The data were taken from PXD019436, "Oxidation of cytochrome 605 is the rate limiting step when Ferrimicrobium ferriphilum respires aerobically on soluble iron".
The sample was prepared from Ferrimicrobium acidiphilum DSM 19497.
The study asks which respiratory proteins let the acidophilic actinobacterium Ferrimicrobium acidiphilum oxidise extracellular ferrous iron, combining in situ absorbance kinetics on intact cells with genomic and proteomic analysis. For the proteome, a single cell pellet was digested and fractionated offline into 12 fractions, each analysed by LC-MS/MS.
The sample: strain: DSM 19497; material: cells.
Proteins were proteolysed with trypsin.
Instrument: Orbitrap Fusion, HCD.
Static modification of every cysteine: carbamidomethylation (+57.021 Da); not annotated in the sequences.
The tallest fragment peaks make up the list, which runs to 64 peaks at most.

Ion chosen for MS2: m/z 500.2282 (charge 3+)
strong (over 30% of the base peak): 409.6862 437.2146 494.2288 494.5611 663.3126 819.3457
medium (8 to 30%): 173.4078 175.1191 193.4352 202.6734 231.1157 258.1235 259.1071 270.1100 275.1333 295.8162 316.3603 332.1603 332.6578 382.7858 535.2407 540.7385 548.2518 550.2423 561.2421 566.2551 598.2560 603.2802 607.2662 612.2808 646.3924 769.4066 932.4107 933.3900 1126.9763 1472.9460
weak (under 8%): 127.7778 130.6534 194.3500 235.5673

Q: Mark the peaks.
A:
y1 +R	175.1191
y3 +FD	437.2146
y4 +Q[Deamidated]	566.2551
y5 +P	663.3126
y5(2+)	332.1603
y8 +GPD	932.4107
y9(2+) +H	535.2407
y11(2+) +GP	612.2808
y4-18	548.2518
y11-18(2+)	603.2802
b2-18	258.1235
b2-17	259.1071
b5-17	550.2423
b5-18(2+)	275.1333
b6-17	607.2662
b8-17	819.3457
b8-18(2+)	409.6862
precursor-18(3+)	494.2288
precursor-17(3+)	494.5611
int(GPD)	270.1100

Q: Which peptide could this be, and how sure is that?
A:
1. QFGPHGPDPQ[Deamidated]FDR (confidence 0.99)

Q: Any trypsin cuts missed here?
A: Missed cleavages: none.

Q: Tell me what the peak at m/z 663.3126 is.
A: m/z 663.3126, ion y5, the last 5 residues (PQFDR), charge 1+.

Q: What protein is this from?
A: Protocatechuate 4,5-dioxygenase beta chain (ligB, A0A0D8FRJ8), residues 201 to 213.

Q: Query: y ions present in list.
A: y1, y3, y4, y5, y8, y9 and y11.